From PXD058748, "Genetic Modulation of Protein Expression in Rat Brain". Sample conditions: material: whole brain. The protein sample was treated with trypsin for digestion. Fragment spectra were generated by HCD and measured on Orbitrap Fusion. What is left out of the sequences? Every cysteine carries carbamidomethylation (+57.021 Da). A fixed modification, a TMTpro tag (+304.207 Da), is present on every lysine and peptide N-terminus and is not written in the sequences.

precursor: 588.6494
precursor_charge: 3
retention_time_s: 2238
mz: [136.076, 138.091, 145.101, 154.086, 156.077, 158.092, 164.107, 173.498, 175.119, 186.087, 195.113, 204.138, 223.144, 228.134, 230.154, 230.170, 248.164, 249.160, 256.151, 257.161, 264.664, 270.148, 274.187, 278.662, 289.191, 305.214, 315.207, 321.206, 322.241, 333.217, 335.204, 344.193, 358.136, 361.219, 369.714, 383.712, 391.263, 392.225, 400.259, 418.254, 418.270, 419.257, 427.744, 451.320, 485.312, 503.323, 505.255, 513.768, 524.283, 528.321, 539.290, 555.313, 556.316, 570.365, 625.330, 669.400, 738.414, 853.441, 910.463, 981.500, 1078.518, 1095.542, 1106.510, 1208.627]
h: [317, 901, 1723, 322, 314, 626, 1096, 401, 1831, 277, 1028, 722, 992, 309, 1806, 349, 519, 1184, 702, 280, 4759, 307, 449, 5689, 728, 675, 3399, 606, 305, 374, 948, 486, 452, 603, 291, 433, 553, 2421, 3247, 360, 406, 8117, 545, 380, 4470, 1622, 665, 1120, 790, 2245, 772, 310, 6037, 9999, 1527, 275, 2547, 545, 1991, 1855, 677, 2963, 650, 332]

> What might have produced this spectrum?
NHLNAGDITYSVR - 99%

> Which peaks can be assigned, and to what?
immonium Y 136.08; y(1)-NH3 158.09; y(1) 175.12; NA internal 186.09; LN internal 228.13; y(2)-NH3 257.16; b(2)-NH3²⁺ 270.15; y(2) 274.19; b(2)²⁺ 278.66; intact tag 305.21; b(3)²⁺ 335.20; y(3)-NH3 344.19; NAGD internal 358.14; y(3) 361.22; y(6)²⁺ 369.71; b(4)-NH3²⁺ 383.71; a(1) 391.26; b(4)²⁺ 392.23; b(1) 419.26; b(5)²⁺ 427.74; b(7)-NH3²⁺ 505.26; b(7)²⁺ 513.77; y(4) 524.28; a(2) 528.32; b(2)-NH3 539.29; b(2) 556.32; y(5) 625.33; b(3) 669.40; y(6) 738.41; y(7) 853.44; y(8) 910.46; y(9) 981.50; y(10)-NH3 1078.52; y(10) 1095.54; y(11) 1208.63

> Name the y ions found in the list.
y1, y2, y3, y4, y5, y6, y7, y8, y9, y10 and y11.

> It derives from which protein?
Adhesion G protein-coupled receptor L3 (Adgrl3, Q9Z173), residues 648 to 660 (not unique: other genes encoding it, 1).

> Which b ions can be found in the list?
b1, b2, b3, b4, b5 and b7.

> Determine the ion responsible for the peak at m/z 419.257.
The ion b(1) gives the peak at m/z 419.257; it corresponds to the first residue (N), charge 1+.